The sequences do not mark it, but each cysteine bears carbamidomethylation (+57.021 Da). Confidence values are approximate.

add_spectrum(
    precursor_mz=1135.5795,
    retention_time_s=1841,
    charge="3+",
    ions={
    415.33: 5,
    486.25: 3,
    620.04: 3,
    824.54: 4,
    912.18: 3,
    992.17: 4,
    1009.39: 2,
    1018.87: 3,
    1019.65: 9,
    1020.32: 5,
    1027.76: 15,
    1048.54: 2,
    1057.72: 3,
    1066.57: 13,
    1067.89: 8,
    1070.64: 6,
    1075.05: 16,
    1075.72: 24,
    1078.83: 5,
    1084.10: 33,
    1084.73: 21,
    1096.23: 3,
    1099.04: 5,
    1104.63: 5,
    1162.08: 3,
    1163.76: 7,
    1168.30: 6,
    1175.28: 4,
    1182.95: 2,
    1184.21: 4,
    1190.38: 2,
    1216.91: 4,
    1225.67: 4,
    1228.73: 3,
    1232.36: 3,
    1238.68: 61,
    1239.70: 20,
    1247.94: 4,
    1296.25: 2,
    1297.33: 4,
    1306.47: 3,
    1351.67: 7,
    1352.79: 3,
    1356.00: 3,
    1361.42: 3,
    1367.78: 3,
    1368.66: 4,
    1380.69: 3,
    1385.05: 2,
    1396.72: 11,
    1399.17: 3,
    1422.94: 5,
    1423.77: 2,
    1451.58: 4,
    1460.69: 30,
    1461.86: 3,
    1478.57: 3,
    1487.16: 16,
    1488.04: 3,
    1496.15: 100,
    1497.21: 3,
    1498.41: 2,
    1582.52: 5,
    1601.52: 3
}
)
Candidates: {"VNTFFSTLKEEASQGQSQALPAQEKAQAPLEG": "90%"}
Modifications: none; Elemental formula: C148H234N40O52; Theoretical neutral mass: 3403.6896 Da; Precursor mass error: +8.0 ppm; Observed mass: 3403.717 Da; Residues the ladder does not order: V1-K9, E10-A12, S13-Q14, G15-Q18, P21-A22, E24-Q27, P29-G32
Annotation: b28++ at 1496.15, y12+ at 1238.68, b20++ at 1084.10, b27++ at 1460.69, y12+ isotope at 1239.70, b20-H2O++ at 1075.05, b28-H2O++ or b28-NH3++ at 1487.16, b19++ at 1027.76, y20++ at 1019.65, y10+ at 1070.64, b22++ at 1168.30, y4+ at 415.33, y14+ at 1422.94, b18++ at 992.17, y23++ at 1184.21, b23++ at 1232.36, y18++ at 912.18, b12+ at 1367.78, y5+ at 486.25, y14+ isotope at 1423.77

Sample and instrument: Proteolysis: trypsin. Instrument: LTQ Orbitrap (fragmentation by CID). Fragment m/z values are accurate only to about 0.5.